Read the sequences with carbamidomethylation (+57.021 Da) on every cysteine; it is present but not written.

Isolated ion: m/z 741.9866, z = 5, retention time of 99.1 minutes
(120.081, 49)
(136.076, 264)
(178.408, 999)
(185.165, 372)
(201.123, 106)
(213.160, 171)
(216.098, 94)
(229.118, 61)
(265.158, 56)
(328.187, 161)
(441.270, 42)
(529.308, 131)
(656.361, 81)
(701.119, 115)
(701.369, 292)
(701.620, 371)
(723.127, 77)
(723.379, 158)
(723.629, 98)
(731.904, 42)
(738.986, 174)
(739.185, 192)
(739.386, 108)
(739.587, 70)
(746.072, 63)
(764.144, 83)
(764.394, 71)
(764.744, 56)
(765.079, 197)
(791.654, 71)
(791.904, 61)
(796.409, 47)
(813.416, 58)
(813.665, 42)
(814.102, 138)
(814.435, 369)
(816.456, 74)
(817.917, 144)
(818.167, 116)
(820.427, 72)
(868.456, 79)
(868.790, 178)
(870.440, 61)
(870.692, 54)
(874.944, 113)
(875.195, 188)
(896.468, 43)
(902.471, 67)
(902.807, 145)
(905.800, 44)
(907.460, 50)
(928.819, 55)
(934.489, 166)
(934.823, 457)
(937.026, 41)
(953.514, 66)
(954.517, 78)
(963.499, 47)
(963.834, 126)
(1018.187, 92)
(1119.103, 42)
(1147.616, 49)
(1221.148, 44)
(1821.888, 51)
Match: VIDLSQYSPTYFGPEHAQVLSGHLLHSSLPGLSR (prob. 60%); alternatively something unlisted (prob. 40%)
Peak assignments:
120.081 F immonium
136.076 Y immonium
185.165 a2
213.160 b2
265.158 y5(2+)
328.187 b3
441.270 b4
529.308 y5
656.361 b6
764.744 y22(3+)
816.456 y8
953.514 y9
954.517 y9 iso1

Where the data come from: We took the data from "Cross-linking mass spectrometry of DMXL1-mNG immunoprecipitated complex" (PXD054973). Biological source: Homo sapiens. Sample conditions: strain: U2OS; material: cells; genotype: DMXL1-mNeonGreen tagged; extract: anti-mNeonGreen immunoprecipitate, DSSO cross-linked peptides. Proteins were proteolysed with trypsin. The instrument in this experiment was Orbitrap Fusion Lumos; ions were fragmented by HCD.